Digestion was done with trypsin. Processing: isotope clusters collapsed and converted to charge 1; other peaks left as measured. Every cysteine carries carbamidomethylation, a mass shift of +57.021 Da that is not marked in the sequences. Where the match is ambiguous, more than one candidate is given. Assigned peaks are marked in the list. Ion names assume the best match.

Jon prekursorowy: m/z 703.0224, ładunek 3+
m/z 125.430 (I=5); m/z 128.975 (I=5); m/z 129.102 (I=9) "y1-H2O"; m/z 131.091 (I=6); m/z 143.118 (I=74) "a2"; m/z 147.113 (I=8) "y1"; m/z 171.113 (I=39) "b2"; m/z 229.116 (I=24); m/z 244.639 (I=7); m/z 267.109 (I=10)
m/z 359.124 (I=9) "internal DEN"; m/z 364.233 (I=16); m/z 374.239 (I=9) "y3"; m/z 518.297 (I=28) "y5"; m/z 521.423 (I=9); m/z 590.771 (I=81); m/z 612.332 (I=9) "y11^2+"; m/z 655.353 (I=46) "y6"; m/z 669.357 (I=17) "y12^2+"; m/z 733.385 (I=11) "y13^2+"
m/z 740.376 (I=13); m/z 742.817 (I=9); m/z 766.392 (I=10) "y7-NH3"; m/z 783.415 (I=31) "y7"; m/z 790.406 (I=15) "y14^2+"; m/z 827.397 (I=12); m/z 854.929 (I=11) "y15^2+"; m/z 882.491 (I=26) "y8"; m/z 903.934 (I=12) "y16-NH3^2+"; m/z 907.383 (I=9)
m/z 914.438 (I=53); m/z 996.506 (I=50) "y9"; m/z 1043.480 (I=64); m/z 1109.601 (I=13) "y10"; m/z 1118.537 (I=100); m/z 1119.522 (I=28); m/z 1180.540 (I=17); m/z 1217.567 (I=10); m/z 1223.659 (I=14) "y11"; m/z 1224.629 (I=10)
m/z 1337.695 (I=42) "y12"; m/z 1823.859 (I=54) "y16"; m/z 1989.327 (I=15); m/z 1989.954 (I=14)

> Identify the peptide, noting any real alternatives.
GLIDENQNNLNVQHGSVQK
Match probability: 0.99

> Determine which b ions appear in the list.
b2.